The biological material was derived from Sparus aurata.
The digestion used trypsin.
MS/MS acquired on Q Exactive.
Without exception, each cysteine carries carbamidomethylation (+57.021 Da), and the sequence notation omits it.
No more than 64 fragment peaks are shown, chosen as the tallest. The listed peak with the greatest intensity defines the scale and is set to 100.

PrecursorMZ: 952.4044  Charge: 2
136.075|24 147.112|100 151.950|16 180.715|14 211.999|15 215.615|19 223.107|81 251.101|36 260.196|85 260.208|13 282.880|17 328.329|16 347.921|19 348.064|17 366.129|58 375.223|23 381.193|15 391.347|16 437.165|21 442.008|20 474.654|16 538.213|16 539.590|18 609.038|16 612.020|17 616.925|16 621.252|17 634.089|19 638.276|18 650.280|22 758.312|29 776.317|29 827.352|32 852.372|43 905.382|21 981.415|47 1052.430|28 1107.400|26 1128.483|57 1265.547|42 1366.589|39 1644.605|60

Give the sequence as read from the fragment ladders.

Since the precursor at m/z 952.4044 has charge 2+, its neutral mass is 1902.794 Da.

y series read C-terminus first; origin at water plus a proton (19.018):
y1 147.112: +128.094 = K
y2 260.196: +113.084 = L/I
y3 375.223: +115.027 = D
y5 650.280: +275.057 = a mass that would fit C(+57.02) + D
y7 852.372: +202.092 = a mass that would fit A + M, or T + T
y8 981.415: +129.043 = E
y9 1128.483: +147.068 = F
y10 1265.547: +137.064 = H
y11 1366.589: +101.042 = T
Going from the last y ion to the whole peptide (MH+): 537.21 = a gap that this step does not resolve

We read the b series from the N-terminus, starting from a proton (1.007):
b2 251.101: +250.094 = a mass that would fit S + Y
b3 366.129: +115.028 = D
b4 437.165: +71.036 = A
b5 538.213: +101.048 = T
b7 776.317: +238.104 = a mass that would fit H + T
b9 1052.430: +276.113 = a mass that would fit E + F
b? 1644.605: +592.175 = a gap that this step does not resolve
Remainder from the last b ion to MH+ minus water: 241.19 = a mass that would fit K + L/I

Putting the steps together: [250.094]DATTHFE[202.092][275.057]DLK. This is not a full sequence. I and L are not distinguished.

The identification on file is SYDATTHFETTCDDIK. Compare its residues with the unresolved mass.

SY accounts for the 250.094 gap (calc. 250.095).
TT accounts for the 202.092 gap (calc. 202.095).
C[Carbamidomethyl]D accounts for the 275.057 gap (calc. 275.058).
Calculated mass 1902.794 Da; observed 1902.794 Da.

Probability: 99%
Fragment assignments:
147.112 → y1+
260.196 → y2+
223.107 → a2+
1644.605 → b14+
366.129 → b3+
1128.483 → y9+
981.415 → y8+
852.372 → y7+
1265.547 → y10+
1366.589 → y11+
251.101 → b2+
827.352 → y14++
776.317 → b7+
758.312 → b7-H2O+
1052.430 → b9+
136.075 → imm Y
375.223 → y3+
650.280 → y5+
905.382 → b8-H2O+
437.165 → b4+
621.252 → b6-H2O+
538.213 → b5+